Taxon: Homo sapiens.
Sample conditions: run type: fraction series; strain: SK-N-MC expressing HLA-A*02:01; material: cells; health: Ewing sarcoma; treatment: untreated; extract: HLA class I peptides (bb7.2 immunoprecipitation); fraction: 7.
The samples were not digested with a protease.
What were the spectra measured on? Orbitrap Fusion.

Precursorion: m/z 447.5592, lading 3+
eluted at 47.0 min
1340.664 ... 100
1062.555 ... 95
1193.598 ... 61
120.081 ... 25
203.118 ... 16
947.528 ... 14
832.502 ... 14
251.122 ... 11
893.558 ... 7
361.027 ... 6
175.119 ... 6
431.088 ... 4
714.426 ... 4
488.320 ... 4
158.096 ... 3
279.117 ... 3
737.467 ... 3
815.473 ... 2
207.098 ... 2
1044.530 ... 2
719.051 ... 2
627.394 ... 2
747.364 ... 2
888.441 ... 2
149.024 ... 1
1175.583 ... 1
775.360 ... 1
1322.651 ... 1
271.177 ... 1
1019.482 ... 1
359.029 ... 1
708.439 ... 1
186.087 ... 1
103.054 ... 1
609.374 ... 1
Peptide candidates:
- FMDDTSRSIIR, 0.99
Modifications: none
Formula: C56H93N17O19S
Theoretical neutral mass: 1339.6554 Da
Precursor error: +0.3 ppm
Explained intensity: 86%
Backbone bonds with an ion: 6 of 10
Source protein: Small ribosomal subunit protein eS28 (RPS28, P62857)
Residues: 34-44
Taxon: Homo sapiens
Measured neutral mass: 1339.656 Da
Residues the ladder does not order: T5-R7, S8-I10
Marked peaks:
imm(F)	120.081
y1+	175.119
a2+	251.122
y2-NH3+	271.177
b2+	279.117
y4+	488.320
y5-NH3+	627.394
y6-NH3+	714.426
y7-NH3+	815.473
y7+	832.502
y8+	947.528
y9+	1062.555
y10-H2O+	1175.583
y10+	1193.598
prec+	1340.664